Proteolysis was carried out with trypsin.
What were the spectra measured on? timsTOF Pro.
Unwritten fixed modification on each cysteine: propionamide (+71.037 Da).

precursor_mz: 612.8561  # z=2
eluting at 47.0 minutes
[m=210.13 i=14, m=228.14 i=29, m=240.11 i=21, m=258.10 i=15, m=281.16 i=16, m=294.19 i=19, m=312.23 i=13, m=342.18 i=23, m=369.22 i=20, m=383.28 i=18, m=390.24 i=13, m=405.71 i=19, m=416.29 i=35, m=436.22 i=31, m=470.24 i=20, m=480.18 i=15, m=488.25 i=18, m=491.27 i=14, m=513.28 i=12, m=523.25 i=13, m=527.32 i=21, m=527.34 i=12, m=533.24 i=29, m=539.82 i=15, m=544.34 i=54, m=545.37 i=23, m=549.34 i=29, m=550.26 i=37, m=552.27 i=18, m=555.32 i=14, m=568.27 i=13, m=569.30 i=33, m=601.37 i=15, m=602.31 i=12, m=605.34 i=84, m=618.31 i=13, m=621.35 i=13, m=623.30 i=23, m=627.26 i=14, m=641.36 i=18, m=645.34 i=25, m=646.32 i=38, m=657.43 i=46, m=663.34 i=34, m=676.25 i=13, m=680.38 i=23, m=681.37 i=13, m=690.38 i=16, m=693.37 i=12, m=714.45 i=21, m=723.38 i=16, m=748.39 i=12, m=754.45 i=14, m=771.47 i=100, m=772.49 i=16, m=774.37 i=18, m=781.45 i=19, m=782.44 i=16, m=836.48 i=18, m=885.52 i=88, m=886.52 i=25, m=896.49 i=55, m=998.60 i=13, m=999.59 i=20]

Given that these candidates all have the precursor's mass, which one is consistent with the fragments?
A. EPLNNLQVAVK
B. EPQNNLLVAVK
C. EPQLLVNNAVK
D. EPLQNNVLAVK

A

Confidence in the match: 0.99
Fragment annotation: y4 (416.29); b4-H2O (436.22); int. NNLQ (470.24); y5-NH3 (527.32); y10-NH3++ (539.82); y5 (544.34); b5-H2O (550.26); b5 (568.27); y6 (657.43); b6-H2O (663.34); y7-NH3 (754.45); y7 (771.47); y8 (885.52); y9 (998.60)